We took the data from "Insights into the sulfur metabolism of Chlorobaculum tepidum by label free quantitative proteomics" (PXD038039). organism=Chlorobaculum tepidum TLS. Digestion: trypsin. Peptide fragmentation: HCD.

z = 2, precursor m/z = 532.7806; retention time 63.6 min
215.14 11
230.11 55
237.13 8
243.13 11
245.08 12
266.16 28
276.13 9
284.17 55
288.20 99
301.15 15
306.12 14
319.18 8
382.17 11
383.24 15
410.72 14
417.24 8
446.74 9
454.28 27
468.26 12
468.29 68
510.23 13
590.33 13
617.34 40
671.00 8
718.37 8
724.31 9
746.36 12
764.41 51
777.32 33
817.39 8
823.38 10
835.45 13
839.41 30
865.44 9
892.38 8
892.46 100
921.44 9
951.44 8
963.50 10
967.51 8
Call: TAGAFYAVHK
Certainty: 0.99
Next best: none in contention
Chemical formula: C50H73N13O13
Calculated monoisotopic mass: 1063.5451 Da
Intensity explained: 50%
Backbone bonds with an ion: 8 of 9
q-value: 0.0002
Protein: Nucleoside diphosphate kinase (ndk, Q8KAZ6)
Residues: 44-53
Organism: Chlorobaculum tepidum
Precursor neutral mass: 1063.547 Da
Fragment ions: y8 892.46 | b3 230.11 | y2 284.17 | y6 764.41 | y5 617.34 | y2-H2O 266.16 | y4 454.28 | b4 301.15 | y3 383.24 | y7 835.45 | AFY internal 382.17 | y9 963.50 | y8++ 446.74 | GAF internal 276.13 | VH internal 237.13